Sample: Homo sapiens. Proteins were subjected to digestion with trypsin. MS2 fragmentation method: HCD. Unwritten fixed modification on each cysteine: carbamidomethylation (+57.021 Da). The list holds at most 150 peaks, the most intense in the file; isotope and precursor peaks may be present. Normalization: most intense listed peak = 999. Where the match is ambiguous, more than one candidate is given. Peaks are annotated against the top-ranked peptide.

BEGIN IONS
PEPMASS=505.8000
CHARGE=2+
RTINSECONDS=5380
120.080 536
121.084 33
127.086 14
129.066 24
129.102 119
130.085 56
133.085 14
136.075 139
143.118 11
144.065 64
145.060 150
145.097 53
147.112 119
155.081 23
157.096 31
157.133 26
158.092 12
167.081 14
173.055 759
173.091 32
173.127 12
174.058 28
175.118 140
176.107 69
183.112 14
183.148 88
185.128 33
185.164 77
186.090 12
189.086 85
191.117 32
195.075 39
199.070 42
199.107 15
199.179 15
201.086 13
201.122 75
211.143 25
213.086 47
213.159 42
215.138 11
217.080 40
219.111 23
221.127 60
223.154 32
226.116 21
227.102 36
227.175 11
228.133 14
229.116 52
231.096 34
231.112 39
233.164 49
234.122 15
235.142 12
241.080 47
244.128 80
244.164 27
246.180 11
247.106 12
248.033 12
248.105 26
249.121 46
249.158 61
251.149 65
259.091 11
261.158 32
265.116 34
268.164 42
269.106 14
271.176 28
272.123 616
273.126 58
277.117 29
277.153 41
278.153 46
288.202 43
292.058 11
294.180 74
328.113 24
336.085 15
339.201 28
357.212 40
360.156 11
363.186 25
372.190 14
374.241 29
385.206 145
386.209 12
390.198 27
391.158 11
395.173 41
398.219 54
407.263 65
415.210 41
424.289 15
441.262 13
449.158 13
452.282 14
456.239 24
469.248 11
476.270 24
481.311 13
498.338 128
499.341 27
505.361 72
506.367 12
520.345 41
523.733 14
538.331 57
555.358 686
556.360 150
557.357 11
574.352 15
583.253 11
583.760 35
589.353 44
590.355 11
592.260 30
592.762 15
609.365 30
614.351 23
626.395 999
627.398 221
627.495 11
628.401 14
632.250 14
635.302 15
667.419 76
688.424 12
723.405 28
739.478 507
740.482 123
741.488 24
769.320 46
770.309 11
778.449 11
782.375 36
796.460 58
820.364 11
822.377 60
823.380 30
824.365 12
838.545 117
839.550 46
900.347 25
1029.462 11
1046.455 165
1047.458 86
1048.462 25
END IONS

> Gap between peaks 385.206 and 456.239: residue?
Delta = 71.033; match: alanine (A) (residue mass 71.037).

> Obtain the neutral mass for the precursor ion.
The neutral mass is 1009.585 Da, from (m/z − 1.00728) × 2.

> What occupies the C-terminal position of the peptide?
Arginine, R.

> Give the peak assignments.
{"175.118": "y1", "288.202": "y2", "498.338": "y4", "555.358": "y5", "626.395": "y6", "739.478": "y7", "838.545": "y8", "173.055": "b1", "272.123": "b2", "385.206": "b3", "456.239": "b4", "723.405": "b7", "158.092": "y1-17", "271.176": "y2-17", "481.311": "y4-17", "538.331": "y5-17", "609.365": "y6-17", "145.060": "a1", "244.128": "a2", "357.212": "a3", "127.086": "GP-28 internal", "129.066": "AG internal", "155.081": "GP internal", "157.133": "IA-28 internal", "183.148": "PL-28 internal", "185.128": "IA internal", "185.164": "VI-28 internal", "199.179": "LL-28 internal", "211.143": "PL internal", "213.159": "VI internal", "226.116": "AGP internal", "227.175": "LL internal", "268.164": "GPL internal", "339.201": "IAGP internal", "174.058": "b1 M+1", "273.126": "b2 M+1", "386.209": "b3 M+1", "499.341": "y4 M+1", "556.360": "y5 M+1", "627.398": "y6 M+1", "628.401": "y6 M+2", "740.482": "y7 M+1", "741.488": "y7 M+2", "839.550": "y8 M+1"}

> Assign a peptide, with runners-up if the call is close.
- [+43.0058]-EVIAGPLLR - 99%